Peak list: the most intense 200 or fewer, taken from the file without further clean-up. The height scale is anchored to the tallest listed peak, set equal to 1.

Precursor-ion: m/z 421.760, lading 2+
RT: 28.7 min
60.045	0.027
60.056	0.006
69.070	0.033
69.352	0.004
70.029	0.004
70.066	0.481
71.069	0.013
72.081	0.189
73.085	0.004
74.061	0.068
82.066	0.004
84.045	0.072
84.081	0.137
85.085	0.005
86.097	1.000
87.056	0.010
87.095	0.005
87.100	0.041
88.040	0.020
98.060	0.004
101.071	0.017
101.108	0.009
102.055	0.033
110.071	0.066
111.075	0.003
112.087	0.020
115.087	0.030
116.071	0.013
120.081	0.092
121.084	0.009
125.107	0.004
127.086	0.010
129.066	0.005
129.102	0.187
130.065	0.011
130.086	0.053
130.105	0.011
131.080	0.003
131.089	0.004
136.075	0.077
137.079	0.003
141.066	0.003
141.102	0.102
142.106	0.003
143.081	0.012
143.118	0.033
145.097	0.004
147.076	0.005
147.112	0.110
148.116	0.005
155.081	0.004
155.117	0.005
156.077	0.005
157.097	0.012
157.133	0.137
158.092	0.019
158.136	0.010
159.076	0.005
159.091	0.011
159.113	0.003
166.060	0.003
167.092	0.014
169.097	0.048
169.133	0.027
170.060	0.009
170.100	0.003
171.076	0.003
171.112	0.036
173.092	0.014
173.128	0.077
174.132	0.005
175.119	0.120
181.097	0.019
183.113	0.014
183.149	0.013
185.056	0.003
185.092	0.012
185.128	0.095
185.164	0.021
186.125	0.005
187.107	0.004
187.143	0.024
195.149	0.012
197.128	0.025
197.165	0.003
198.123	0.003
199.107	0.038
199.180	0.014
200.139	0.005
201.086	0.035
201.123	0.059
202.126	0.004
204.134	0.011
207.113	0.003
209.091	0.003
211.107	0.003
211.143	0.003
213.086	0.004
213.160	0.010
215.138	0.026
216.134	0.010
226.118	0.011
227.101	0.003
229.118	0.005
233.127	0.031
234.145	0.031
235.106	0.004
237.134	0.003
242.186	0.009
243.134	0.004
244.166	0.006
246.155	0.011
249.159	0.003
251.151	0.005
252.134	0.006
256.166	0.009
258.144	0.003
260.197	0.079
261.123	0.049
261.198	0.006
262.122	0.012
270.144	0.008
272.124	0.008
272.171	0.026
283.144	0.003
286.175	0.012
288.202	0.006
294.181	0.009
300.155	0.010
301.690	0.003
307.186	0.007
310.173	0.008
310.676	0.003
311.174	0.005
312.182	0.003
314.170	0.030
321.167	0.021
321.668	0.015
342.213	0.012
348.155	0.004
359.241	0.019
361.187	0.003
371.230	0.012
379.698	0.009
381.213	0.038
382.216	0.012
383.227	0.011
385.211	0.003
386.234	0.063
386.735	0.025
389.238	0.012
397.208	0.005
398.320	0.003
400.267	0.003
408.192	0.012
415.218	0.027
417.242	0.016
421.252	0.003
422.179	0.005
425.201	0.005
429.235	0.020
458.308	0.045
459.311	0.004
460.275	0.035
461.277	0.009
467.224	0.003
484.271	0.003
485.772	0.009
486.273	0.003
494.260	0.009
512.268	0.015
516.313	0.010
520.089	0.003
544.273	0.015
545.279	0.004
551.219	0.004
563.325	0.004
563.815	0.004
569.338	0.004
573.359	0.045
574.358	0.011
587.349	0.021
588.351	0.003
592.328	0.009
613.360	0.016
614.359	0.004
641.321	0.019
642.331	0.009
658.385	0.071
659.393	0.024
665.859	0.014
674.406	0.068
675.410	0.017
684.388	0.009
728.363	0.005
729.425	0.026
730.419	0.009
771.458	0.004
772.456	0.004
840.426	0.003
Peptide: LAAEVLAR
Match confidence: secure
Formula: C37H67N11O11
Calculated mass: 841.5022 Da
Explained intensity: 37%
From protein: Amine oxidase (PTTT1_LOCUS12272, A0A8J9X259)
Residues: 550-557
Organism: Phaeodactylum tricornutum
Marked peaks:
ion	m/z
Imm-V	72.081
Imm-V M+1	73.085
Imm-E-H2O	84.045
Imm-L/I	86.097
Imm-L/I M+1	87.100
Imm-E	102.055
Imm-R-NH3	112.087
a2	157.133
y1-NH3	158.092
a2 M+1	158.136
y1	175.119
b2	185.128
y2	246.155
b3	256.166
int. AAE	272.124
y5++	294.181
int. AEV	300.155
y3-NH3	342.213
y3	359.241
b4	385.211
y4	458.308
y4 M+1	459.311
b5	484.271
y5-H2O	569.338
y5	587.349
y5 M+1	588.351
y6	658.385
y6 M+1	659.393
y7	729.425

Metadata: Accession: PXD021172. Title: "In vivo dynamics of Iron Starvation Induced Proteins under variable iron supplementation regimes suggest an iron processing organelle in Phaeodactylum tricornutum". The analysed material came from Phaeodactylum tricornutum. The study follows the in vivo localisation of fluorescently tagged iron starvation induced proteins in the diatom Phaeodactylum tricornutum under different iron sources and iron status. A global proteomic analysis compared iron-deficient cells with iron-deficient cells exposed to the siderophore-analogue gallium-desferrichrome (Ga(III)-DFCH) to identify cellular responses to siderophores. Peptides were generated by digestion with trypsin. Acquisition instrument: Q Exactive Plus.